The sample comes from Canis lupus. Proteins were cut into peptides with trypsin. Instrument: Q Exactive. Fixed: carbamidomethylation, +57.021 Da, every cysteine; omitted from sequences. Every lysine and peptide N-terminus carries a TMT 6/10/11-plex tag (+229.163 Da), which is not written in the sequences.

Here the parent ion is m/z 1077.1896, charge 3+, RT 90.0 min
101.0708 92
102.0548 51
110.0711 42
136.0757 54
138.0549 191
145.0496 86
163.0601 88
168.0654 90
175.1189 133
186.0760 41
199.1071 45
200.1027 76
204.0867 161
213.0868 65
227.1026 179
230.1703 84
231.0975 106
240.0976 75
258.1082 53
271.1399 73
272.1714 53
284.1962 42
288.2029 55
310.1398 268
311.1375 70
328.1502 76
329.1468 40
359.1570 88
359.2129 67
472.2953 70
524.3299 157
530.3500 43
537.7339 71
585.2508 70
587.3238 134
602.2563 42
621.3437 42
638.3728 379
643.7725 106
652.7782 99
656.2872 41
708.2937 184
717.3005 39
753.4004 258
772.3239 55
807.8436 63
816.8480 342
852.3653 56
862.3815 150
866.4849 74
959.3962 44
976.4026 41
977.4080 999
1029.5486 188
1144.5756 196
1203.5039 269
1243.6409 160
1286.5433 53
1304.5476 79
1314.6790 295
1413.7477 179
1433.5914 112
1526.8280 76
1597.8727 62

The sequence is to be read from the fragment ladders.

Precursor at m/z 1077.1896 and 3+, hence neutral mass 3228.547 Da.

For the y series, read from the C-terminus and start from water plus a proton (19.018):
y1 175.1189: +156.1011 = R
y2 288.2029: +113.0840 = L/I
y4 524.3299: +236.1270 = perhaps H + V (order unknown)
y5 638.3728: +114.0429 = N
y6 753.4004: +115.0276 = a gap consistent with D
y7 866.4849: +113.0845 = L/I
y8 1029.5486: +163.0637 = Y
y9 1144.5756: +115.0270 = D
y10 1243.6409: +99.0653 = V
y11 1314.6790: +71.0381 = A
y12 1413.7477: +99.0687 = V
y13 1526.8280: +113.0803 = L/I
y14 1597.8727: +71.0447 = A
What remains between the final y ion and the whole peptide (MH+)? 1631.68 = a stretch of undetermined residues

We read the b series from the N-terminus, starting from a proton (1.007):
b1 359.2129: +358.2056 = E with the terminal +229.16
b2 472.2953: +113.0824 = L/I
b3 587.3238: +115.0285 = D
b5 862.3815: +275.0577 = perhaps C(+57.02) + D (order unknown)
b6 977.4080: +115.0265 = D
b8 1203.5039: +226.0959 = perhaps E + P (order unknown)
b9 1304.5476: +101.0437 = T
b10 1433.5914: +129.0438 = E

Across the two ladders, b 1433.5914 to the complement of y 1597.8727: 199.10 = perhaps A + Q (order unknown)

From these steps alone: ELD[gap 275.0577]D[gap 226.0959]TE[gap 199.10]ALVAVDYL[gap 115.0276]N[gap 236.1270]LR. Read L as L or I.

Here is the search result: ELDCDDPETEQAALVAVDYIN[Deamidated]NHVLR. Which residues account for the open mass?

275.0577 = C[Carbamidomethyl]D (calculated 275.058)
226.0959 = PE (calculated 226.095)
199.10 = QA (calculated 199.096)
115.0276 = N[Deamidated] (calculated 115.027)
236.1270 = HV (calculated 236.127)
Total: 3228.545 Da calculated, 3228.547 Da from the precursor.

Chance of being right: 98%
Annotation: y1 = 175.1189, y2 = 288.2029, y4 = 524.3299, y5 = 638.3728, y6 = 753.4004, y7 = 866.4849, y8 = 1029.5486, y9 = 1144.5756, y10 = 1243.6409, y11 = 1314.6790, y12 = 1413.7477, y13 = 1526.8280, y14 = 1597.8727, b1 = 359.2129, b2 = 472.2953, b3 = 587.3238, b5 = 862.3815, b6 = 977.4080, b8 = 1203.5039, b9 = 1304.5476, b10 = 1433.5914, y5-NH3 = 621.3437, b6-H2O = 959.3962, b9-H2O = 1286.5433, int. PE-CO = 199.1071, int. QA = 200.1027, int. DP = 213.0868, int. PE = 227.1026, int. ET = 231.0975, int. EQ-H2O = 240.0976, int. EQ = 258.1082, int. QAA = 271.1399, int. ALV = 284.1962, int. PET-H2O = 310.1398, int. EQA-H2O = 311.1375, int. PET = 328.1502, int. EQA = 329.1468, int. TEQ = 359.1570, int. PETEQ = 585.2508, int. PETEQA = 656.2872, Q immonium = 101.0708, E immonium = 102.0548, H immonium = 110.0711, Y immonium = 136.0757, tag ion = 230.1703